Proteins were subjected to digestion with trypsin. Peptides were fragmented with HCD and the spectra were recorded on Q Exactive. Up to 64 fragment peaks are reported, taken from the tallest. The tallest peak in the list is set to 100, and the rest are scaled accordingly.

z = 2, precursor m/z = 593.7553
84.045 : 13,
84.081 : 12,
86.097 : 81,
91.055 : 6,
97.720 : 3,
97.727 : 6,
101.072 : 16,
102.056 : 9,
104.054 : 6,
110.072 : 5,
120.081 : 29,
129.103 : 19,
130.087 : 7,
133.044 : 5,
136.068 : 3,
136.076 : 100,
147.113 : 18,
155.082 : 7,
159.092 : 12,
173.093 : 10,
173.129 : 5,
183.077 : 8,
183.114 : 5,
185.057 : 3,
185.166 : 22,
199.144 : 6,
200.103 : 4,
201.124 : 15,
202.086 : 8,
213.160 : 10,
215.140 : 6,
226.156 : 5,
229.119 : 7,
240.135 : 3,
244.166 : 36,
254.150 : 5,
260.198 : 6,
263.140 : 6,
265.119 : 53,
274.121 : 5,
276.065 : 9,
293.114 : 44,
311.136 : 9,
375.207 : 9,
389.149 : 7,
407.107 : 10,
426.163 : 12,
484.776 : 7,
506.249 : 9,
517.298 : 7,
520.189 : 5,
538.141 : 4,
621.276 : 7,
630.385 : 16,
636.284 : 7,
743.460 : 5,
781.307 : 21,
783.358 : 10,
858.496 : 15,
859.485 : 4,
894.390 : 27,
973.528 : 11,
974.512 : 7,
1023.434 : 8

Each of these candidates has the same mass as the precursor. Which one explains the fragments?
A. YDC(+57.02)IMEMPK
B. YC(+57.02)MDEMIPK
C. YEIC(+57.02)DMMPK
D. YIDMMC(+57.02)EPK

The answer is C, YEIC(+57.02)DMMPK.

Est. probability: 0.99
Annotation: 84.045 immonium E-H2O, 84.081 immonium K-NH3, 86.097 immonium L/I, 102.056 immonium E, 104.054 immonium M, 129.103 y1-H2O+, 130.087 y1-NH3+, 133.044 immonium C(cam), 136.076 immonium Y, 147.113 y1+, 226.156 y2-H2O+, 244.166 y2+, 265.119 a2+, 274.121 int. IC(+57.02), 276.065 int. C(+57.02)D, 293.114 b2+, 375.207 y3+, 389.149 int. IC(+57.02)D, 407.107 int. C(+57.02)DM, 506.249 y4+, 520.189 int. IC(+57.02)DM, 621.276 y5+, 781.307 y6+, 894.390 y7+, 1023.434 y8+